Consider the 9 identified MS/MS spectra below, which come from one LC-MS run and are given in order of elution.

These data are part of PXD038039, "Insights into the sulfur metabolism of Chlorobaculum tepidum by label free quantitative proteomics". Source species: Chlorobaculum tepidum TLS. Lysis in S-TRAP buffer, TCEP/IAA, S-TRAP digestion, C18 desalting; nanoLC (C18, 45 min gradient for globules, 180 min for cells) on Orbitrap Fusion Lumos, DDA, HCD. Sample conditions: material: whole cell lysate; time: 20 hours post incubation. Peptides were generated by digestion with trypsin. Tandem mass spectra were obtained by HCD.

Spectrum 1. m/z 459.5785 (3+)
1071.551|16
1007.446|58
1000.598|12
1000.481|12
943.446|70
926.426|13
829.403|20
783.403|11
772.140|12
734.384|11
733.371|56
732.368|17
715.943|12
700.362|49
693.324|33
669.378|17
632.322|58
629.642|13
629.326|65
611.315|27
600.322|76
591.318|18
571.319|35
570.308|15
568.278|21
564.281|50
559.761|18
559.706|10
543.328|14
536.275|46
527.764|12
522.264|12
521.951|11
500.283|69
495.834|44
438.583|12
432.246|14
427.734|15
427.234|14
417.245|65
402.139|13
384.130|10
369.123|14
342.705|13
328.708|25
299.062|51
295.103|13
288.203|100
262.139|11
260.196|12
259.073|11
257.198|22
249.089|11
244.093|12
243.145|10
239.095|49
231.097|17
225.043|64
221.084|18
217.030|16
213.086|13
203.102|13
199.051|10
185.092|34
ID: IKKNEAEM[Oxidation]EIR
Probability correct: 99%
Lower-ranked matches: none
Calculated mass: 1375.7130 Da
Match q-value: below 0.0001
Fragment matches:
1071.551|16 (none)
1007.446|58 (y(8))
1000.598|12 (none)
1000.481|12 (none)
943.446|70 (y(8)-CH4SO)
926.426|13 (none)
829.403|20 (y(7)-CH4SO)
783.403|11 (none)
772.140|12 (none)
734.384|11 (none)
733.371|56 (none)
732.368|17 (none)
715.943|12 (none)
700.362|49 (y(6)-CH4SO)
693.324|33 (y(5))
669.378|17 (none)
632.322|58 (y(10)++)
629.642|13 (none)
629.326|65 (y(5)-CH4SO)
611.315|27 (none)
600.322|76 (y(10)-CH4SO++)
591.318|18 (none)
571.319|35 (none)
570.308|15 (none)
568.278|21 (y(9)++)
564.281|50 (y(4))
559.761|18 (y(9)-NH3++)
559.706|10 (none)
543.328|14 (none)
536.275|46 (y(9)-CH4SO++)
527.764|12 (none)
522.264|12 (none)
521.951|11 (none)
500.283|69 (y(4)-CH4SO)
495.834|44 (none)
438.583|12 (none)
432.246|14 (none)
427.734|15 (none)
427.234|14 (none)
417.245|65 (y(3))
402.139|13 (none)
384.130|10 (none)
369.123|14 (none)
342.705|13 (b(6)++)
328.708|25 (none)
299.062|51 (none)
295.103|13 (none)
288.203|100 (y(2))
262.139|11 (none)
260.196|12 (none)
259.073|11 (none)
257.198|22 (none)
249.089|11 (none)
244.093|12 (none)
243.145|10 (none)
239.095|49 (none)
231.097|17 (none)
225.043|64 (none)
221.084|18 (none)
217.030|16 (none)
213.086|13 (none)
203.102|13 (none)
199.051|10 (none)
185.092|34 (none)

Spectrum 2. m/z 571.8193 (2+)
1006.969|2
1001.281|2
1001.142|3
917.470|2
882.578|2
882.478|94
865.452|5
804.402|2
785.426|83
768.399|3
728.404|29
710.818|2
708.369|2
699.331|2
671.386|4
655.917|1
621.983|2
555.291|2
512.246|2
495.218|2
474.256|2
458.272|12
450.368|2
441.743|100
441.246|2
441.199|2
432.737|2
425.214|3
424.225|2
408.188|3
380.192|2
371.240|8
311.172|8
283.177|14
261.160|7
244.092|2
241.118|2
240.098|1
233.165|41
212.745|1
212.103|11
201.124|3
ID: FIPGGVNSPVR
Probability correct: 99%
Lower-ranked matches: none
Calculated mass: 1141.6244 Da
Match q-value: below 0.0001
Fragment matches:
1006.969|2 (none)
1001.281|2 (none)
1001.142|3 (none)
917.470|2 (none)
882.578|2 (none)
882.478|94 (y(9))
865.452|5 (y(9)-NH3)
804.402|2 (none)
785.426|83 (y(8))
768.399|3 (y(8)-NH3)
728.404|29 (y(7))
710.818|2 (none)
708.369|2 (none)
699.331|2 (none)
671.386|4 (y(6))
655.917|1 (none)
621.983|2 (none)
555.291|2 (y(5)-NH3)
512.246|2 (int. PGGVNS)
495.218|2 (none)
474.256|2 (none)
458.272|12 (y(4))
450.368|2 (none)
441.743|100 (y(9)++)
441.246|2 (y(4)-NH3)
441.199|2 (none)
432.737|2 (y(9)-H2O++)
425.214|3 (int. PGGVN)
424.225|2 (none)
408.188|3 (none)
380.192|2 (none)
371.240|8 (y(3))
311.172|8 (int. PGGV)
283.177|14 (none)
261.160|7 (b(2))
244.092|2 (none)
241.118|2 (none)
240.098|1 (none)
233.165|41 (a(2))
212.745|1 (none)
212.103|11 (int. PGG)
201.124|3 (none)

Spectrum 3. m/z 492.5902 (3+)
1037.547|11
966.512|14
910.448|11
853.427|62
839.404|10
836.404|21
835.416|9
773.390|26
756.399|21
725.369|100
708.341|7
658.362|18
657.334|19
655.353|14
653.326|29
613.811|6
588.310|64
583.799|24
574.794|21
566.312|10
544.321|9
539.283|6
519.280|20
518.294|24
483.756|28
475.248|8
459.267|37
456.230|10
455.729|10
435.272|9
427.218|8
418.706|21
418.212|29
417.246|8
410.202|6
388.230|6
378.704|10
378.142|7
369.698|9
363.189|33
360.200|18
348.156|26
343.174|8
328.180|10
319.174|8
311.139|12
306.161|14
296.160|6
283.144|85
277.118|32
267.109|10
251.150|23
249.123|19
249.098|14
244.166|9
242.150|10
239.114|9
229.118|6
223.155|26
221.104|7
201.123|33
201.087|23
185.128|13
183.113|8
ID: HLALMHDNGVVNR
Probability correct: 90%
Lower-ranked matches: none
Calculated mass: 1474.7463 Da
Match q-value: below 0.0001
Fragment matches:
1037.547|11 (none)
966.512|14 (none)
910.448|11 (y(8))
853.427|62 (none)
839.404|10 (none)
836.404|21 (none)
835.416|9 (none)
773.390|26 (y(7))
756.399|21 (none)
725.369|100 (none)
708.341|7 (none)
658.362|18 (y(6))
657.334|19 (none)
655.353|14 (none)
653.326|29 (none)
613.811|6 (none)
588.310|64 (none)
583.799|24 (none)
574.794|21 (none)
566.312|10 (b(5))
544.321|9 (y(5))
539.283|6 (none)
519.280|20 (none)
518.294|24 (none)
483.756|28 (none)
475.248|8 (none)
459.267|37 (none)
456.230|10 (y(8)++ isotope)
455.729|10 (y(8)++)
435.272|9 (b(4))
427.218|8 (none)
418.706|21 (none)
418.212|29 (none)
417.246|8 (none)
410.202|6 (none)
388.230|6 (y(3))
378.704|10 (none)
378.142|7 (none)
369.698|9 (none)
363.189|33 (none)
360.200|18 (none)
348.156|26 (none)
343.174|8 (none)
328.180|10 (none)
319.174|8 (none)
311.139|12 (none)
306.161|14 (none)
296.160|6 (none)
283.144|85 (none)
277.118|32 (none)
267.109|10 (none)
251.150|23 (b(2))
249.123|19 (none)
249.098|14 (none)
244.166|9 (none)
242.150|10 (none)
239.114|9 (none)
229.118|6 (none)
223.155|26 (a(2))
221.104|7 (none)
201.123|33 (none)
201.087|23 (none)
185.128|13 (none)
183.113|8 (none)
Probable co-eluting peptide: YFEAIQHEVNAR (3+, m/z 492.91): b(2) 311.139, y(3) 360.200, y(4) 459.267, y(5) 588.310, y(6) 725.369, y(7) 853.427, y(8) 966.512, y(9) 1037.547

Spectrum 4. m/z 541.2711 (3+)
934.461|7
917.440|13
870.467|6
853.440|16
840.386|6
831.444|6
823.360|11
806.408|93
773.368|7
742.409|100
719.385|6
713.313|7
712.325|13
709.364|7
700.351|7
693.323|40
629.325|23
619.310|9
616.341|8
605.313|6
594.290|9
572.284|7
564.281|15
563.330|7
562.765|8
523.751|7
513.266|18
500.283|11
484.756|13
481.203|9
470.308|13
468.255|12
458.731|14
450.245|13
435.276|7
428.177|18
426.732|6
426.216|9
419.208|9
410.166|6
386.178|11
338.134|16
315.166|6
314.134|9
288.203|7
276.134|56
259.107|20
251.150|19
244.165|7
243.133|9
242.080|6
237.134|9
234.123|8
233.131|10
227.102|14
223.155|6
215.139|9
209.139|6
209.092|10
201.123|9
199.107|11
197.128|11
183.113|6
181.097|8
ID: EPELLSLQDEPSHK
Probability correct: 90%
Lower-ranked matches: none
Calculated mass: 1620.7995 Da
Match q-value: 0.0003
Fragment matches:
934.461|7 (none)
917.440|13 (none)
870.467|6 (none)
853.440|16 (none)
840.386|6 (y(7))
831.444|6 (none)
823.360|11 (y(7)-NH3)
806.408|93 (none)
773.368|7 (none)
742.409|100 (none)
719.385|6 (none)
713.313|7 (none)
712.325|13 (y(6))
709.364|7 (none)
700.351|7 (none)
693.323|40 (none)
629.325|23 (none)
619.310|9 (none)
616.341|8 (none)
605.313|6 (none)
594.290|9 (none)
572.284|7 (none)
564.281|15 (none)
563.330|7 (none)
562.765|8 (none)
523.751|7 (none)
513.266|18 (none)
500.283|11 (none)
484.756|13 (none)
481.203|9 (none)
470.308|13 (none)
468.255|12 (y(4))
458.731|14 (none)
450.245|13 (y(4)-H2O)
435.276|7 (none)
428.177|18 (none)
426.732|6 (none)
426.216|9 (none)
419.208|9 (none)
410.166|6 (none)
386.178|11 (none)
338.134|16 (b(3)-H2O)
315.166|6 (none)
314.134|9 (none)
288.203|7 (none)
276.134|56 (none)
259.107|20 (none)
251.150|19 (none)
244.165|7 (none)
243.133|9 (none)
242.080|6 (none)
237.134|9 (none)
234.123|8 (none)
233.131|10 (none)
227.102|14 (b(2))
223.155|6 (none)
215.139|9 (none)
209.139|6 (none)
209.092|10 (b(2)-H2O)
201.123|9 (none)
199.107|11 (a(2))
197.128|11 (none)
183.113|6 (none)
181.097|8 (none)
Probable co-eluting peptide: FQLEEM[Oxidation]LR (2+, m/z 541.27): b(2) 276.134, y(2) 288.203, y(4) 564.281, y(5) 693.323, y(6) 806.408, y(7) 934.461

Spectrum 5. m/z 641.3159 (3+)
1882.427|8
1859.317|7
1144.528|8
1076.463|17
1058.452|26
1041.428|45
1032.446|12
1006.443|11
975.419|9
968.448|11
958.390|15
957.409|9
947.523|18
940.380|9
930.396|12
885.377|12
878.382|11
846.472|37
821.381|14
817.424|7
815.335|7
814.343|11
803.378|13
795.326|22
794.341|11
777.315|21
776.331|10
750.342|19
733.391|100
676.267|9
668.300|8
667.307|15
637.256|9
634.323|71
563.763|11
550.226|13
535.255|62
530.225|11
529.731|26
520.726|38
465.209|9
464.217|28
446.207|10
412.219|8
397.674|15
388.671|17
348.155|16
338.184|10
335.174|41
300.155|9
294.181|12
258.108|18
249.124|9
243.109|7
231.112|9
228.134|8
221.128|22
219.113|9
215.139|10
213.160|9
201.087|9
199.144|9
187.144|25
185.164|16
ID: QSDVHSGTYTIVVAEGMK
Probability correct: 90%
Lower-ranked matches: none
Calculated mass: 1920.9251 Da
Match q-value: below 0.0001
Fragment matches:
1882.427|8 (none)
1859.317|7 (none)
1144.528|8 (none)
1076.463|17 (b(10))
1058.452|26 (b(10)-H2O)
1041.428|45 (none)
1032.446|12 (none)
1006.443|11 (none)
975.419|9 (b(9))
968.448|11 (none)
958.390|15 (b(9)-NH3)
957.409|9 (b(9)-H2O)
947.523|18 (y(9))
940.380|9 (none)
930.396|12 (none)
885.377|12 (none)
878.382|11 (none)
846.472|37 (y(8))
821.381|14 (none)
817.424|7 (none)
815.335|7 (none)
814.343|11 (none)
803.378|13 (none)
795.326|22 (b(8)-NH3)
794.341|11 (b(8)-H2O)
777.315|21 (none)
776.331|10 (none)
750.342|19 (none)
733.391|100 (y(7))
676.267|9 (none)
668.300|8 (none)
667.307|15 (none)
637.256|9 (b(6)-NH3)
634.323|71 (y(6))
563.763|11 (none)
550.226|13 (b(5)-NH3)
535.255|62 (y(5))
530.225|11 (b(10)-NH3++)
529.731|26 (b(10)-H2O++)
520.726|38 (none)
465.209|9 (none)
464.217|28 (y(4))
446.207|10 (y(4)-H2O)
412.219|8 (none)
397.674|15 (b(8)-H2O++)
388.671|17 (none)
348.155|16 (none)
338.184|10 (none)
335.174|41 (y(3))
300.155|9 (int. VAE)
294.181|12 (none)
258.108|18 (int. AEG)
249.124|9 (none)
243.109|7 (none)
231.112|9 (none)
228.134|8 (none)
221.128|22 (none)
219.113|9 (none)
215.139|10 (int. TI)
213.160|9 (int. IV)
201.087|9 (int. AE)
199.144|9 (int. VV)
187.144|25 (int. TI-CO)
185.164|16 (int. IV-CO)

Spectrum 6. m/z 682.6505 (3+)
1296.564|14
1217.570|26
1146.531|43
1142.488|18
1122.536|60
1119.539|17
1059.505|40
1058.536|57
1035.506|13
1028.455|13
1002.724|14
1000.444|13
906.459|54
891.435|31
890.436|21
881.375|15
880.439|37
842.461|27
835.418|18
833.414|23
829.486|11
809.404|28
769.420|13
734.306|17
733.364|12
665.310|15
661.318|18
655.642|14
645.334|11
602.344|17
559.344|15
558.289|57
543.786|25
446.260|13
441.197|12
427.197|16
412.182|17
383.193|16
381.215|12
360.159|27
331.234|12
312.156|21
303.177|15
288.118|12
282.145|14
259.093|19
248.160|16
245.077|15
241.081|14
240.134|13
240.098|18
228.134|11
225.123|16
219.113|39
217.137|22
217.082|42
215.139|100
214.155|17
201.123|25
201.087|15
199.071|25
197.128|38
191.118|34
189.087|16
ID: GFDEREFFNAM[Oxidation]KPNAEK
Probability correct: 90%
Lower-ranked matches: none
Calculated mass: 2044.9313 Da
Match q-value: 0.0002
Fragment matches:
1296.564|14 (b(11)-CH4SO)
1217.570|26 (none)
1146.531|43 (none)
1142.488|18 (b(9))
1122.536|60 (none)
1119.539|17 (none)
1059.505|40 (none)
1058.536|57 (none)
1035.506|13 (none)
1028.455|13 (b(8))
1002.724|14 (none)
1000.444|13 (a(8))
906.459|54 (none)
891.435|31 (none)
890.436|21 (none)
881.375|15 (b(7))
880.439|37 (none)
842.461|27 (none)
835.418|18 (none)
833.414|23 (y(7))
829.486|11 (none)
809.404|28 (none)
769.420|13 (y(7)-CH4SO)
734.306|17 (b(6))
733.364|12 (none)
665.310|15 (none)
661.318|18 (precursor-CH4SO+++)
655.642|14 (none)
645.334|11 (none)
602.344|17 (none)
559.344|15 (none)
558.289|57 (y(5))
543.786|25 (none)
446.260|13 (none)
441.197|12 (b(7)++)
427.197|16 (none)
412.182|17 (none)
383.193|16 (none)
381.215|12 (none)
360.159|27 (none)
331.234|12 (none)
312.156|21 (none)
303.177|15 (none)
288.118|12 (none)
282.145|14 (none)
259.093|19 (none)
248.160|16 (none)
245.077|15 (none)
241.081|14 (none)
240.134|13 (none)
240.098|18 (none)
228.134|11 (none)
225.123|16 (none)
219.113|39 (none)
217.137|22 (none)
217.082|42 (none)
215.139|100 (none)
214.155|17 (none)
201.123|25 (none)
201.087|15 (none)
199.071|25 (none)
197.128|38 (none)
191.118|34 (none)
189.087|16 (none)
Probable co-eluting peptide: EISEAEM[Oxidation]LDAIK (2+, m/z 682.83): y(3) 331.234, y(4) 446.260, y(5) 559.344, y(7) 835.418, y(8) 906.459, y(9) 1035.506, y(10) 1122.536

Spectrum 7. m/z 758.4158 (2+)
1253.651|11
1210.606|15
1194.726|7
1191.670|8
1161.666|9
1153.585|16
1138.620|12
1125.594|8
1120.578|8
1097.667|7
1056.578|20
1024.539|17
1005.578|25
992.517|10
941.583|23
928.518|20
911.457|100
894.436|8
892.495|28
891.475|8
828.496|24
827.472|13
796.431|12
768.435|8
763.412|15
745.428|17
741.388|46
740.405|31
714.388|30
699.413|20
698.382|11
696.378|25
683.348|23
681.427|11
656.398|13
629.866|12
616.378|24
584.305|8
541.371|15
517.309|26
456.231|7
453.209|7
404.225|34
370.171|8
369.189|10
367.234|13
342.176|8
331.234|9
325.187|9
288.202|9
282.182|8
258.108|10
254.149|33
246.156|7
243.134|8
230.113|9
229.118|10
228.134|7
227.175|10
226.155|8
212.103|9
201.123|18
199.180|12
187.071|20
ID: GEAPGVLFGM[Oxidation]PIAIK
Probability correct: 90%
Lower-ranked matches: none
Calculated mass: 1514.8167 Da
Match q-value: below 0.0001
Fragment matches:
1253.651|11 (none)
1210.606|15 (none)
1194.726|7 (y(12)-CH4SO)
1191.670|8 (none)
1161.666|9 (y(11))
1153.585|16 (none)
1138.620|12 (none)
1125.594|8 (none)
1120.578|8 (none)
1097.667|7 (y(11)-CH4SO)
1056.578|20 (none)
1024.539|17 (none)
1005.578|25 (y(9))
992.517|10 (none)
941.583|23 (y(9)-CH4SO)
928.518|20 (none)
911.457|100 (none)
894.436|8 (none)
892.495|28 (y(8))
891.475|8 (none)
828.496|24 (y(8)-CH4SO)
827.472|13 (none)
796.431|12 (none)
768.435|8 (none)
763.412|15 (none)
745.428|17 (y(7))
741.388|46 (none)
740.405|31 (none)
714.388|30 (none)
699.413|20 (none)
698.382|11 (none)
696.378|25 (none)
683.348|23 (none)
681.427|11 (y(7)-CH4SO)
656.398|13 (none)
629.866|12 (y(12)++)
616.378|24 (none)
584.305|8 (none)
541.371|15 (y(5))
517.309|26 (none)
456.231|7 (none)
453.209|7 (none)
404.225|34 (none)
370.171|8 (none)
369.189|10 (none)
367.234|13 (none)
342.176|8 (none)
331.234|9 (y(3))
325.187|9 (none)
288.202|9 (none)
282.182|8 (none)
258.108|10 (b(3))
254.149|33 (none)
246.156|7 (none)
243.134|8 (none)
230.113|9 (a(3))
229.118|10 (none)
228.134|7 (none)
227.175|10 (none)
226.155|8 (none)
212.103|9 (none)
201.123|18 (none)
199.180|12 (none)
187.071|20 (b(2))
Probable co-eluting peptide: RPDLNSIDLEGATQM[Oxidation]VIGTAR (3+, m/z 758.39): y(2) 246.156, b(3) 369.189, y(4) 404.225, y(5) 517.309, y(6) 616.378, b(6) 683.348, y(7) 763.412, b(7) 796.431, y(8) 891.475, b(8) 911.457, y(9) 992.517, b(9) 1024.539, y(11) 1120.578, b(10) 1153.585, b(11) 1210.606

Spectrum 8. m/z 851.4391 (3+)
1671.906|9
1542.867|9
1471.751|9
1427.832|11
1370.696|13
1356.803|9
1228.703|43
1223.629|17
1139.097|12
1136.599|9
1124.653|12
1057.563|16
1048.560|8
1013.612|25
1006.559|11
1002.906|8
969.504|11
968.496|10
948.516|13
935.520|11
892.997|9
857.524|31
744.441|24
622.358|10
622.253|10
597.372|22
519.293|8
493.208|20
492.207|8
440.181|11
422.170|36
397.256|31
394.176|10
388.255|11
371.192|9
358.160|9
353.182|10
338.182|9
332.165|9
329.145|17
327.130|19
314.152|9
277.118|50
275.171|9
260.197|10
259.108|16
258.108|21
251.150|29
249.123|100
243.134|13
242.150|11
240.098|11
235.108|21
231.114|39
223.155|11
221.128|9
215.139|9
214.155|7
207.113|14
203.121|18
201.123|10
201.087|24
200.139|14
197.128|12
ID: EFYAEQIEDAKSQGVLFSLHLK
Probability correct: 99%
Lower-ranked matches: none
Calculated mass: 2551.2959 Da
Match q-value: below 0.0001
Fragment matches:
1671.906|9 (y(15))
1542.867|9 (y(14))
1471.751|9 (none)
1427.832|11 (y(13))
1370.696|13 (none)
1356.803|9 (y(12))
1228.703|43 (y(11))
1223.629|17 (none)
1139.097|12 (none)
1136.599|9 (none)
1124.653|12 (y(10)-NH3)
1057.563|16 (none)
1048.560|8 (y(19)-NH3++)
1013.612|25 (y(9))
1006.559|11 (none)
1002.906|8 (none)
969.504|11 (none)
968.496|10 (none)
948.516|13 (y(17)-NH3++)
935.520|11 (none)
892.997|9 (y(16)++)
857.524|31 (y(7))
744.441|24 (y(6))
622.358|10 (none)
622.253|10 (b(5)-H2O)
597.372|22 (y(5))
519.293|8 (none)
493.208|20 (b(4)-H2O)
492.207|8 (int. YAEQ)
440.181|11 (b(3))
422.170|36 (b(3)-H2O)
397.256|31 (y(3))
394.176|10 (none)
388.255|11 (none)
371.192|9 (int. EQI)
358.160|9 (int. IED)
353.182|10 (int. EQI-H2O)
338.182|9 (int. SLH)
332.165|9 (none)
329.145|17 (int. AEQ)
327.130|19 (none)
314.152|9 (none)
277.118|50 (b(2))
275.171|9 (none)
260.197|10 (y(2))
259.108|16 (b(2)-H2O)
258.108|21 (int. EQ)
251.150|29 (int. LH)
249.123|100 (a(2))
243.134|13 (int. IE)
242.150|11 (int. QI)
240.098|11 (int. EQ-H2O)
235.108|21 (int. YA)
231.114|39 (none)
223.155|11 (int. LH-CO)
221.128|9 (none)
215.139|9 (int. IE-CO)
214.155|7 (int. QI-CO)
207.113|14 (int. YA-CO)
203.121|18 (none)
201.123|10 (int. SL)
201.087|24 (int. AE)
200.139|14 (int. AK)
197.128|12 (none)

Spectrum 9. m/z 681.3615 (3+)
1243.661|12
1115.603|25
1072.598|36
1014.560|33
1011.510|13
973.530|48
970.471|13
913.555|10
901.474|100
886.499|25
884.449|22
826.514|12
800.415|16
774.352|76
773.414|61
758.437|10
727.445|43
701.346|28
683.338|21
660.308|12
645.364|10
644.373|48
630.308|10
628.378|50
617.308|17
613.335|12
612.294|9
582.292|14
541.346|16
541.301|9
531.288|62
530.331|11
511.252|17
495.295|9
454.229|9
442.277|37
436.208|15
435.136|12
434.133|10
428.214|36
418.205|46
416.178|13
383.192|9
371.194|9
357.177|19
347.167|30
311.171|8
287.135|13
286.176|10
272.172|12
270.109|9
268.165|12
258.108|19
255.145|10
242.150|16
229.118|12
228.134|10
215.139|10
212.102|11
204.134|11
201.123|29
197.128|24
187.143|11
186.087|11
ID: RDPFSGNPVVSGALDELLR
Probability correct: 99%
Lower-ranked matches: none
Calculated mass: 2041.0593 Da
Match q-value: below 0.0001
Fragment matches:
1243.661|12 (none)
1115.603|25 (none)
1072.598|36 (y(10))
1014.560|33 (none)
1011.510|13 (none)
973.530|48 (y(9))
970.471|13 (b(9))
913.555|10 (none)
901.474|100 (none)
886.499|25 (y(8))
884.449|22 (none)
826.514|12 (none)
800.415|16 (none)
774.352|76 (b(7))
773.414|61 (none)
758.437|10 (y(6))
727.445|43 (none)
701.346|28 (none)
683.338|21 (none)
660.308|12 (b(6))
645.364|10 (y(5))
644.373|48 (none)
630.308|10 (none)
628.378|50 (none)
617.308|17 (none)
613.335|12 (none)
612.294|9 (none)
582.292|14 (none)
541.346|16 (none)
541.301|9 (none)
531.288|62 (none)
530.331|11 (y(4))
511.252|17 (none)
495.295|9 (none)
454.229|9 (none)
442.277|37 (none)
436.208|15 (b(8)++)
435.136|12 (none)
434.133|10 (none)
428.214|36 (none)
418.205|46 (none)
416.178|13 (none)
383.192|9 (none)
371.194|9 (none)
357.177|19 (none)
347.167|30 (none)
311.171|8 (none)
287.135|13 (none)
286.176|10 (none)
272.172|12 (none)
270.109|9 (none)
268.165|12 (none)
258.108|19 (none)
255.145|10 (none)
242.150|16 (none)
229.118|12 (none)
228.134|10 (none)
215.139|10 (none)
212.102|11 (none)
204.134|11 (none)
201.123|29 (none)
197.128|24 (none)
187.143|11 (none)
186.087|11 (none)